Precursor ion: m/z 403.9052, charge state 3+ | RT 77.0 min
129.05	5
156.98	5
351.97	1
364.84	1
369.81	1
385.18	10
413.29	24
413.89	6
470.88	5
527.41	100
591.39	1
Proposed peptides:
#1 GVIDPHFVVVK 0.99
Modified residues: none
Monoisotopic mass: 1208.6917 Da
Matched intensity: 91%
Backbone bonds with an ion: 4 of 10
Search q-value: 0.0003
Protein: Leghemoglobin Lb120-8 (Q9SAZ1)
Protein positions: 97-107
Stretches of unproven order: G1-V2, P5-H6, F7-K11
Identified fragments: 156.98 = b2; 385.18 = b4; 413.29 = y7++; 470.88 = y8++; 527.41 = y9++; 591.39 = y5

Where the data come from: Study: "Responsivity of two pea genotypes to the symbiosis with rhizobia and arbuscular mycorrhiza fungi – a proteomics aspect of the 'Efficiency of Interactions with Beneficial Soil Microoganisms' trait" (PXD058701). Origin (species): Lathyrus oleraceus. enzyme=trypsin. Instrument: LTQ Orbitrap, CID. The fragment scans are low resolution (about ±0.5 m/z).